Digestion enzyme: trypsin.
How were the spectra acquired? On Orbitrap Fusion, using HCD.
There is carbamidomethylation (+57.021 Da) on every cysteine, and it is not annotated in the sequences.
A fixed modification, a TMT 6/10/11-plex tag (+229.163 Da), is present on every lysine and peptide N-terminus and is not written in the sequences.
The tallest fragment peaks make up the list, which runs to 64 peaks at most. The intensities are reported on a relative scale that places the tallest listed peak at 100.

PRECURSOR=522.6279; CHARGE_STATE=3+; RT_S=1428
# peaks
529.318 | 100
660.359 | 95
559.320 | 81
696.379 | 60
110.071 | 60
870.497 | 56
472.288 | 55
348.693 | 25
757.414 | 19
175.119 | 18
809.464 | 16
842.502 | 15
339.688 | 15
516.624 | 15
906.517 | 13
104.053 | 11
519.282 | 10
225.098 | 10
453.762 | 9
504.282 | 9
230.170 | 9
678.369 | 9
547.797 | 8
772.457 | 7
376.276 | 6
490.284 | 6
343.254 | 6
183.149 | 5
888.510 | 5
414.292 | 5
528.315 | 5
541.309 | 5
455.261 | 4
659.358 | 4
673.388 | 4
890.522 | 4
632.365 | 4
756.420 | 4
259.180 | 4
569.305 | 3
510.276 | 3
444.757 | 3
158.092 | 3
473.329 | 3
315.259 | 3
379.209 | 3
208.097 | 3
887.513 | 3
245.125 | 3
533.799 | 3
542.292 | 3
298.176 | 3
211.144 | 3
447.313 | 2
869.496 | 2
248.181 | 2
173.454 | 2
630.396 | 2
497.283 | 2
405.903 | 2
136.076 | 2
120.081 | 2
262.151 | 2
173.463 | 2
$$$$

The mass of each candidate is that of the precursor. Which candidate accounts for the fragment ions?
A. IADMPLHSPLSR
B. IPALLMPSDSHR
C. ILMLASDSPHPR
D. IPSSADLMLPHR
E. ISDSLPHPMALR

It is A, IADMPLHSPLSR.

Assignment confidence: 99%
Annotation: 104.053 is imm M; 110.071 is imm H; 158.092 is y1-NH3; 175.119 is y1; 183.149 is int. PL-CO; 211.144 is int. PL; 225.098 is int. HS; 230.170 is intact tag; 245.125 is y2-NH3; 262.151 is y2; 298.176 is int. SPL; 315.259 is a1; 339.688 is y6-H2O²⁺; 343.254 is b1; 348.693 is y6²⁺; 414.292 is b2; 444.757 is y8-H2O²⁺; 453.762 is y8²⁺; 455.261 is y4-NH3; 472.288 is y4; 504.282 is b7²⁺; 510.276 is y9-H2O²⁺; 516.624 is precursor-H2O³⁺; 519.282 is y9²⁺; 529.318 is b3; 541.309 is y5-H2O; 542.292 is y5-NH3; 547.797 is b8²⁺; 559.320 is y5; 632.365 is a4; 660.359 is b4; 678.369 is y6-H2O; 696.379 is y6; 757.414 is b5; 809.464 is y7; 842.502 is a6; 870.497 is b6; 888.510 is y8-H2O; 906.517 is y8